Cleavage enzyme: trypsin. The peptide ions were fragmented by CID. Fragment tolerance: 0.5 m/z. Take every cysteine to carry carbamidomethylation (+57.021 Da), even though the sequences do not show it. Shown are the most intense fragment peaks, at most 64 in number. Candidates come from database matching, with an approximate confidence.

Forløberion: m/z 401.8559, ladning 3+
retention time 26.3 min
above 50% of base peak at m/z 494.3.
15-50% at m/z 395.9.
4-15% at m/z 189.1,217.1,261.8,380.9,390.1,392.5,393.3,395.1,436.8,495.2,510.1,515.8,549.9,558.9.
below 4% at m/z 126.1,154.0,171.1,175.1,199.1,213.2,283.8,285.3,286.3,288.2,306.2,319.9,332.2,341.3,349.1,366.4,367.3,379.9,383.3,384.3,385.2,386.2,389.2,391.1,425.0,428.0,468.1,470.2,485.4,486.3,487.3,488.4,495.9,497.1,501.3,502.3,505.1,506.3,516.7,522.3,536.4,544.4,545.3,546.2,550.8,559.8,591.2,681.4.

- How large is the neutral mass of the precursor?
  Neutral mass = 3 × (m/z − 1.00728) = 1202.546 Da.

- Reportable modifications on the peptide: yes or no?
  No, there is none to report.

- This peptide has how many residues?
  Residues: 10.

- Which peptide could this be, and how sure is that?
  SEDAYKEAYK
Estimated confidence: almost certain

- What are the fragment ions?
  a2 (189.1), b2 (217.1), y5(2+) (319.9), b3 (332.2), y6-H2O(2+) or y6-NH3(2+) (392.5), parent-H2O(3+) (395.9), y7(2+) (436.8), y8(2+) (494.3), y4 (510.1), y9(2+) (558.9)